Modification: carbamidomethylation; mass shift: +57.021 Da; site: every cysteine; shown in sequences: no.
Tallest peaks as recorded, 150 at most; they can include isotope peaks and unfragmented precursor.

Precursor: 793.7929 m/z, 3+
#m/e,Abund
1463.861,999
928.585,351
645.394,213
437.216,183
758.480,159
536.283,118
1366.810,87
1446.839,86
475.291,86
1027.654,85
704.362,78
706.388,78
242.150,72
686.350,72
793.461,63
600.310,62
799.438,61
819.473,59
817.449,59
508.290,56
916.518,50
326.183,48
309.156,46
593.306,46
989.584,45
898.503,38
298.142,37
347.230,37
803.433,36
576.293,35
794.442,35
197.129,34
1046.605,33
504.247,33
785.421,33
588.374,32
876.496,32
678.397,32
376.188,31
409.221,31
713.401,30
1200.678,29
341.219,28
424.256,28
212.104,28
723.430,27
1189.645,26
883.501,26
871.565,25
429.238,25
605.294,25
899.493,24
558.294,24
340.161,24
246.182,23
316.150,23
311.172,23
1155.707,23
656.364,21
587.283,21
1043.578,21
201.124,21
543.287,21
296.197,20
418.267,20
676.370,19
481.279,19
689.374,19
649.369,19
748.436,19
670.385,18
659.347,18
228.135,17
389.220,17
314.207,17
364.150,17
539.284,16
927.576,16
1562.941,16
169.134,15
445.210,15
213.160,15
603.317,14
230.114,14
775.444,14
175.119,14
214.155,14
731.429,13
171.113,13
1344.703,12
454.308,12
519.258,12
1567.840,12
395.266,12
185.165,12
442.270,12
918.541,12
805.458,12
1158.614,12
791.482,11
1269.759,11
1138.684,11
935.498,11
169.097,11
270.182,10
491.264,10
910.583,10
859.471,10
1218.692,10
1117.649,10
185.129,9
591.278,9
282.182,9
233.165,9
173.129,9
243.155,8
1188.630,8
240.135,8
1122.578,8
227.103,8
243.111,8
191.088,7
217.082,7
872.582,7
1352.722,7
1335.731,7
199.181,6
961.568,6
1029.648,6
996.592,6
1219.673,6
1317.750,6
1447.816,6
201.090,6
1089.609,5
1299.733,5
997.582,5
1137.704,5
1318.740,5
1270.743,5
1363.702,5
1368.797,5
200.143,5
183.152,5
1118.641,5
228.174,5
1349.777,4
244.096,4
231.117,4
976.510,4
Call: GALFDTVIVPPNQVGILGIGATVK
Confidence in the match: 0.99
Molecular formula: C110H183N27O31
Error: -0.2 ppm
Share of listed intensity explained: 71%
Bonds covered: 20 of 23
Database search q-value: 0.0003
Species: Streptomyces rimosus
Measured neutral mass: 2378.357 Da
Fragment ions:
- y2, 246.182
- y3, 347.230
- y4, 418.267
- y5, 475.291
- y6, 588.374
- y7, 645.394
- y8, 758.480
- y9, 871.565
- y10, 928.585
- y11, 1027.654
- y12, 1155.707
- y13, 1269.759
- y14, 1366.810
- y15, 1463.861
- y16, 1562.941
- b3, 242.150
- b4, 389.220
- b5, 504.247
- b6, 605.294
- b7, 704.362
- b8, 817.449
- b9, 916.518
- b13, 1352.722
- y4-NH3²⁺, 201.124
- y10-H2O, 910.583
- y12-H2O, 1137.704
- y12-NH3, 1138.684
- y14-NH3, 1349.777
- y15-NH3, 1446.839
- y15-H2O²⁺, 723.430
- y22-NH3²⁺, 1117.649
- b6-H2O, 587.283
- b7-H2O, 686.350
- b8-H2O, 799.438
- b9-H2O, 898.503
- a3, 214.155
- a7, 676.370
- internal-VP-CO, 169.134
- internal-GI, 171.113
- internal-AL, 185.129
- internal-VI-CO, 185.165
- internal-VP, 197.129
- internal-PN, 212.104
- internal-VI, 213.160
- internal-DT, 217.082
- internal-QV, 228.135
- internal-GAT, 230.114
- internal-NQ, 243.111
- internal-VGI, 270.182
- internal-TVI-H2O, 296.197
- internal-DTV-H2O, 298.142
- internal-PPN, 309.156
- internal-TVI, 314.207
- internal-DTV, 316.150
- internal-PNQ, 340.161
- internal-GILG, 341.219
- internal-FDT, 364.150
- internal-LFD, 376.188
- internal-DTVI, 429.238
- internal-PPNQ, 437.216
- internal-PPNQV, 536.283
- internal-PPNQVG, 593.306
- internal-GAT+i, 231.117
- b3+i, 243.155

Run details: In terms of species, the sample is from Streptomyces rimosus subsp. rimosus. The sample: material: cells. Digestion: trypsin. Data acquired on Q Exactive HF. Note that fragments of known charge are reported as if singly charged.